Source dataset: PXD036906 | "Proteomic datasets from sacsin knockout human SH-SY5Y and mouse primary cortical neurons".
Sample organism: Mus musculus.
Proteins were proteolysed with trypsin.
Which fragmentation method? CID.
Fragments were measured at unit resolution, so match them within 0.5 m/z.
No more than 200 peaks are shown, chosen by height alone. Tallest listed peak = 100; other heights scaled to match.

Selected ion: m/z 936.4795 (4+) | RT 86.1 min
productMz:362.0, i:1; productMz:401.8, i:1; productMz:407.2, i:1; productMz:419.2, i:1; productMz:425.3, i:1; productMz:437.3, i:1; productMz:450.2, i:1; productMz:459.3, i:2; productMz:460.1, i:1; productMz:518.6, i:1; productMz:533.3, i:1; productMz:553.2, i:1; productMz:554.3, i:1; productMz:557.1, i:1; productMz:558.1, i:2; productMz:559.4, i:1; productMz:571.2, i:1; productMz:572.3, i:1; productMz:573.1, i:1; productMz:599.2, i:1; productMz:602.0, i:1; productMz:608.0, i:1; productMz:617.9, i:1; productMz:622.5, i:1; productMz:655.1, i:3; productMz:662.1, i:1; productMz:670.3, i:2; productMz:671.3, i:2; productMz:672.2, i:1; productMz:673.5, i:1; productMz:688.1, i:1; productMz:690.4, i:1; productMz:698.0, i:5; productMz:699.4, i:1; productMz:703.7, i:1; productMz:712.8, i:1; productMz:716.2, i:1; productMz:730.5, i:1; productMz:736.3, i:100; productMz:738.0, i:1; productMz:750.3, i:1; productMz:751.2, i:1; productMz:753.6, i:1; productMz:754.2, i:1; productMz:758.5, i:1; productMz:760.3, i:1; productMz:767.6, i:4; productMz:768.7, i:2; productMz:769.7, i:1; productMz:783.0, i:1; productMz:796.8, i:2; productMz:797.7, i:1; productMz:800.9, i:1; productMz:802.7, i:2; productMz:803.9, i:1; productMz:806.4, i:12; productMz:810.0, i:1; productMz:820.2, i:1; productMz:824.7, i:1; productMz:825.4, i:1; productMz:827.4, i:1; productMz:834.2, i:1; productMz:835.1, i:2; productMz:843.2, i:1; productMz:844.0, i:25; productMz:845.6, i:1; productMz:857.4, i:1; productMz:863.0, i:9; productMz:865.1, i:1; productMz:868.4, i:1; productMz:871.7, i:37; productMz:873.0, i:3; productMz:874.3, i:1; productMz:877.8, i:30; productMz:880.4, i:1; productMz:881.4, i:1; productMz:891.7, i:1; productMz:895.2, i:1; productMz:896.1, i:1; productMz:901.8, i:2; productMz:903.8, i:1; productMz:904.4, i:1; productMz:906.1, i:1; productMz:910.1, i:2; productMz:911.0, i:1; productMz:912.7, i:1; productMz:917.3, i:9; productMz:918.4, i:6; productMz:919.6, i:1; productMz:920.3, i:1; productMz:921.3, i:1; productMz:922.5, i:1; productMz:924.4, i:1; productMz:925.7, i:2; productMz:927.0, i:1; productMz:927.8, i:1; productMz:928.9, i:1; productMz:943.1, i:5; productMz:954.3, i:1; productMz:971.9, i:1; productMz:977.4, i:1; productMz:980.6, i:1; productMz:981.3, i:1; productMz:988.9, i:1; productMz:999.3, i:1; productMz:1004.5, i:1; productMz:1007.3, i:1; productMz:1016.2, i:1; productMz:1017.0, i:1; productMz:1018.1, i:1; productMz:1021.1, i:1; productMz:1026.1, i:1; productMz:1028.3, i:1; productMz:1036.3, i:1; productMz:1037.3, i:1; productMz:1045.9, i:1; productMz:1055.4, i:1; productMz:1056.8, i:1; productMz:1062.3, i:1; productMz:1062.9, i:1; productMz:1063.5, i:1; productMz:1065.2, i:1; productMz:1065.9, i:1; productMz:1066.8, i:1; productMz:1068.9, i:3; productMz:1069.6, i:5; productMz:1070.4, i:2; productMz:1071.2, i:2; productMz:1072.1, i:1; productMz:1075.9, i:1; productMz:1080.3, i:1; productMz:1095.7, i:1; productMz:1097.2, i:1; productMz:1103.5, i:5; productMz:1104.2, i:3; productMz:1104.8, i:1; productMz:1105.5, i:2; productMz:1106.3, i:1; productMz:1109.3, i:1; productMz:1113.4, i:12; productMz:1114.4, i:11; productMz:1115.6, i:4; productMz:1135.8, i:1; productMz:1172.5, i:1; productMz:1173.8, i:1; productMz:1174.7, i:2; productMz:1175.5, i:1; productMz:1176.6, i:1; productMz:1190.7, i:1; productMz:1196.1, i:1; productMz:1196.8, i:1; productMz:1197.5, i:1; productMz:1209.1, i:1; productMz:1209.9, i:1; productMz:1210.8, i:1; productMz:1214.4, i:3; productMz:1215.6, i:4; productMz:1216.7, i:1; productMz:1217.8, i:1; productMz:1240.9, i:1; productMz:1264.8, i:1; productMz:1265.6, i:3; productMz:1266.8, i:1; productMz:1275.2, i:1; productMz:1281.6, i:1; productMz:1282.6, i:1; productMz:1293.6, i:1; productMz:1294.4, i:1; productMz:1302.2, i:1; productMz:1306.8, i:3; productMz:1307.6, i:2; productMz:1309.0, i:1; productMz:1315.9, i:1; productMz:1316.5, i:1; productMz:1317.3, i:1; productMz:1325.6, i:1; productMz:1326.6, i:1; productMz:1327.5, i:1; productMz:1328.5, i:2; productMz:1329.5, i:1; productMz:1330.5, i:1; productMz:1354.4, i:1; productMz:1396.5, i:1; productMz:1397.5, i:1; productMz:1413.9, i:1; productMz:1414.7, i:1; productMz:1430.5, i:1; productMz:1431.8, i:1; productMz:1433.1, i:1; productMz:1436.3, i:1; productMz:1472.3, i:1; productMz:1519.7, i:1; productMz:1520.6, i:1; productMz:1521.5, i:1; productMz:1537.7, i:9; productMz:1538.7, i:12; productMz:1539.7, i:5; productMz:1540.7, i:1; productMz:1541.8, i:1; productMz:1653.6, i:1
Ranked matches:
* [+229.1629]-AAADLMAYC[+57.0215]EAHAK[+229.1629]EDPLLTPVPASENPFR (prob. 99%)
Mods: a TMT 6/10/11-plex tag on the N-terminus, carbamidomethylation on C9 and a TMT 6/10/11-plex tag on K14
Calculated monoisotopic mass: 3741.8900 Da
Precursor error: -0.3 ppm
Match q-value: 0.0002
Source protein: Guanine nucleotide-binding protein G(I)/G(S)/G(O) subunit gamma-2 (Gng2, P63213)
Residues: 33-62
Species: Mus musculus
Precursor neutral mass: 3741.889 Da
Fragment ions: 917.3 (y8), 459.3 (y8 2+), 1113.4 (y10 +PV), 1214.4 (y11 +T), 1537.7 (y14 +PLL), 1105.5 (y18 2+), 802.7 (b13 2+), 1103.5 (b16 2+ +K[+229.1629]ED), 736.3 (b16 3+), 877.8 (b20 3+), 806.4 (b18 3+ or y20 3+), 871.7 (b20-H2O 3+ or b20-NH3 3+), 918.4 (y8 isotope), 1114.4 (y10 isotope)